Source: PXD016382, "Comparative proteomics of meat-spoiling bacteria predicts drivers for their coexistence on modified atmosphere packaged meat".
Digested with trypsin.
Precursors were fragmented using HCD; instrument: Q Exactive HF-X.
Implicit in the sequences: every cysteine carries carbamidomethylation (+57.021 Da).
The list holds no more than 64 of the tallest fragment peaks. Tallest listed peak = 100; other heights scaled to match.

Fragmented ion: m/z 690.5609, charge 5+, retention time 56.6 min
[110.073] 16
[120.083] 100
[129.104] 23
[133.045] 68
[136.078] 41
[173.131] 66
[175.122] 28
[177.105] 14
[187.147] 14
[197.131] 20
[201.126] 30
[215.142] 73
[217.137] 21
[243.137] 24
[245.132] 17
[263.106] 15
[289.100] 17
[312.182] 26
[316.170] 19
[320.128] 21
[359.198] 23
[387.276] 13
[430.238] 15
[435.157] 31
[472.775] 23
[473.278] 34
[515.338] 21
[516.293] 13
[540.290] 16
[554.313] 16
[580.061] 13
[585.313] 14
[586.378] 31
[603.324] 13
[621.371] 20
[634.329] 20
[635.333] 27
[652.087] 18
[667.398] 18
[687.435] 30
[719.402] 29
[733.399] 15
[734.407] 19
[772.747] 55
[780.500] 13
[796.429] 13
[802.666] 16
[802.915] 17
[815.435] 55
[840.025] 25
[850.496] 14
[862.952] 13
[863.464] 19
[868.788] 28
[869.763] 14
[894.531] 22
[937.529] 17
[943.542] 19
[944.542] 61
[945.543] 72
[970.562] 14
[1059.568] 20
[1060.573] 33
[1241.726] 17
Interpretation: ELPFASSLCGACTDTCPVKIPLHNLLIEHR (90%)
PTMs: only the fixed ones; Formula: C150H242N42O45S3; Theoretical neutral mass: 3447.7101 Da; Mass error: +16.8 ppm; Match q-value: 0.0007; Source protein: Component of an iron-sulfur oxidase (lutB, A0A1D2KNF7); Location: 358-387; Residues the ladder does not order: E1-L2, P3-C9, T13-D14, T15-C16, P17-I20, P21-L22, N24-L25, I27-E28
Matched peaks: 110.073 H immonium; 120.083 F immonium; 133.045 C(cam) immonium; 175.122 y1; 215.142 a2; 243.137 b2; 289.100 int. CGA; 312.182 y2; 316.170 int. PFA; 516.293 y8++; 540.290 b5-H2O; 554.313 y4; 603.324 int. PFASSL; 621.371 y10++; 667.398 y5; 719.402 y18+++; 772.747 y19+++; 796.429 y20+++; 815.435 y21+++; 840.025 y14++; 862.952 p++++; 894.531 y7; 970.562 y16++; 1241.726 y10
Probably mixed in: DGFDPIVGFAPDK/2 at m/z 689.35, with 320.128 b3; 359.198 y3; 430.238 y4; 435.157 b4; 634.329 y6; 733.399 y7; 943.542 y9